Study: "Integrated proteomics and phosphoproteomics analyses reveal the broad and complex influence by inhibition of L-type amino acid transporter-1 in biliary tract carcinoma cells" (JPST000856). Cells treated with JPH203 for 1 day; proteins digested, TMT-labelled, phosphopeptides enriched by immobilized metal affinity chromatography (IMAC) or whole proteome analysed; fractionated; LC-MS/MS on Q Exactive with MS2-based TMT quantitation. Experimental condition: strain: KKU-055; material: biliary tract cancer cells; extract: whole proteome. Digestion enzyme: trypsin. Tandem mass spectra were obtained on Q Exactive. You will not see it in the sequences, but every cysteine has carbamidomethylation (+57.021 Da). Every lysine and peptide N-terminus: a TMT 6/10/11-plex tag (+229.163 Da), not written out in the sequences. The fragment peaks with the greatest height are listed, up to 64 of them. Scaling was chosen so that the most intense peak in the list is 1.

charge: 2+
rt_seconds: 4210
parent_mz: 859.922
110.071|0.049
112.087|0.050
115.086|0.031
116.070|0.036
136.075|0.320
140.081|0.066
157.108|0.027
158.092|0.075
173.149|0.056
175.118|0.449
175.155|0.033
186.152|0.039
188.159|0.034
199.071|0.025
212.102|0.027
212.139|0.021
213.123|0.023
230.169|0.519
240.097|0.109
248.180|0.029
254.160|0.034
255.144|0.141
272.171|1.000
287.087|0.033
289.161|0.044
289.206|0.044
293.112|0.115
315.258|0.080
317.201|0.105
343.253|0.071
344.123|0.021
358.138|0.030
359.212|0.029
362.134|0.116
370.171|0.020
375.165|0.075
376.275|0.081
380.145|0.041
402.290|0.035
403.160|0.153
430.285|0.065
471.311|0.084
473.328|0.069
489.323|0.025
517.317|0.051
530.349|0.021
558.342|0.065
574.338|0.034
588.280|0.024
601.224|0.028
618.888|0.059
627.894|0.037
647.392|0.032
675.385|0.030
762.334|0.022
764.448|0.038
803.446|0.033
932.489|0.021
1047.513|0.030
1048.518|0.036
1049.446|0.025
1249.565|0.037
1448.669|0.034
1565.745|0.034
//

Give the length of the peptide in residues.
14 amino acid residues.

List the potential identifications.
SLSGTQEDGLDDPR (99%)

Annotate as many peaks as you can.
112.087: immonium R-NH3, 157.108: y1-H2O, 158.092: y1-NH3, 175.118: y1, 230.169: whole tag, 254.160: y2-H2O, 255.144: y2-NH3, 272.171: y2, 289.206: a1, 317.201: b1, 370.171: y3-NH3, 402.290: a2, 430.285: b2, 489.323: a3, 517.317: b3, 574.338: b4, 647.392: a5, 675.385: b5, 803.446: b6, 932.489: b7, 1047.513: b8, 1048.518: b8 isotope

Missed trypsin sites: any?
There are none.